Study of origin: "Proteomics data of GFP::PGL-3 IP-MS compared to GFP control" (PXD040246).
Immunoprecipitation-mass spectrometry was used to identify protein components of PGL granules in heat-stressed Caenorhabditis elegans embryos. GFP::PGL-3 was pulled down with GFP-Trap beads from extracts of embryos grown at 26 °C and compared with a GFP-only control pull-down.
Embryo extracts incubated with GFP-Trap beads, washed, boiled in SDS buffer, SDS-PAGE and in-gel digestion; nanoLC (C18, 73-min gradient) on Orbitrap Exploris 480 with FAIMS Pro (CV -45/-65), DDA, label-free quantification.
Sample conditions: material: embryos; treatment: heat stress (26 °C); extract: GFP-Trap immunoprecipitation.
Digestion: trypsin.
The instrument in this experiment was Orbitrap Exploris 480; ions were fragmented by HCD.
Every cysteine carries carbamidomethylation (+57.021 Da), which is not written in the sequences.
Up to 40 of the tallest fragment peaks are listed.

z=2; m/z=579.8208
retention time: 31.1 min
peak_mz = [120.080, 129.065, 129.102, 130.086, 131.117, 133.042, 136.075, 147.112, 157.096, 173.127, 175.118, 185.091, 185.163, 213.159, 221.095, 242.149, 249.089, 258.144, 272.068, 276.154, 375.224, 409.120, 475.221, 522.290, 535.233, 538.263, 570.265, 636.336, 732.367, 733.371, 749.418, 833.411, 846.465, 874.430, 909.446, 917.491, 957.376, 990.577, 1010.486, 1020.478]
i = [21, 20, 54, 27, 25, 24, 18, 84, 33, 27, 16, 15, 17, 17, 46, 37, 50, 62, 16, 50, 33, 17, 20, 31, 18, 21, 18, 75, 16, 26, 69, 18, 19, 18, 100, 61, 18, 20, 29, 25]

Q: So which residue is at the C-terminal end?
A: Lysine (K)

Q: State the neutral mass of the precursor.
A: (m/z − 1.00728) × 2 = 1157.627 Da.

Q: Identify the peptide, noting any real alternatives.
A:
* LQALTEAGDIK: confident, 99%

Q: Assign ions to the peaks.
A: y1-H2O at 129.10; y1-NH3 at 130.09; y1 at 147.11; b2 at 242.15; y3 at 375.22; y7 at 733.37; y8 at 846.47; y9 at 917.49

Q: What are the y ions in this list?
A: y1, y3, y7, y8 and y9.

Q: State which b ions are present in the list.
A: b2.

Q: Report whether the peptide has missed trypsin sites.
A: No, none.

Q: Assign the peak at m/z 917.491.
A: At m/z 917.491 the ion is y9, which denotes the last 9 residues (ALTEAGDIK), charge 1+.